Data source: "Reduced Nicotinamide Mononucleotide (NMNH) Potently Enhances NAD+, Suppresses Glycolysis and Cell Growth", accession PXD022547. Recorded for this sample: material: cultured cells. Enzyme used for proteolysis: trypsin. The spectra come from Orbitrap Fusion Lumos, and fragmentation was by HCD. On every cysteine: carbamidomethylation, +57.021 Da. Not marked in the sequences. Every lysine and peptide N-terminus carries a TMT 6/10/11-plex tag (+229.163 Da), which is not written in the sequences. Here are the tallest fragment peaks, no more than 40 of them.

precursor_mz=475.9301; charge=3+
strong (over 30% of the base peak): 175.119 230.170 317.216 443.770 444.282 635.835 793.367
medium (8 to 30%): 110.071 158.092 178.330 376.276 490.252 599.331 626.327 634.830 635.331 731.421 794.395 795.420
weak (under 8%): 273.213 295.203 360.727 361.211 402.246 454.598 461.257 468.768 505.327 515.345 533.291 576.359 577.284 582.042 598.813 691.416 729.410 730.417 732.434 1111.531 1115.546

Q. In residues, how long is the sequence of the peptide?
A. Residues: 8.

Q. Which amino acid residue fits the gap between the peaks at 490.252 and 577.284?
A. gap=87.032; residue=serine (S); residue mass=87.032

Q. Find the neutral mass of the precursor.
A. The m/z less the proton mass (1.00728), all multiplied by 3, is 1424.768 Da.

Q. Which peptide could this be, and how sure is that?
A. MESTDTKR
ID confidence: high

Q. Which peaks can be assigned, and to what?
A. y1-NH3 at 158.092 | y1 at 175.119 | whole tag at 230.170 | y3^2 at 317.216 | b1 at 361.211 | y6^2 at 468.768 | b2 at 490.252 | y2-NH3 at 515.345 | y7^2 at 533.291 | b3 at 577.284 | b7^2 at 626.327 | y4-NH3 at 731.421 | b5 at 793.367

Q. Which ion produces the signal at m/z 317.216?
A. The signal at m/z 317.216 corresponds to y3^2, namely the last 3 residues (TKR), charge 2+.

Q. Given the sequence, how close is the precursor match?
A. The theoretical m/z is 475.9306, which gives an error of -1.0 ppm.

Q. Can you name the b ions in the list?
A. b1, b2, b3, b5 and b7.

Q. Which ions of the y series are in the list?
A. y1, y3, y6 and y7.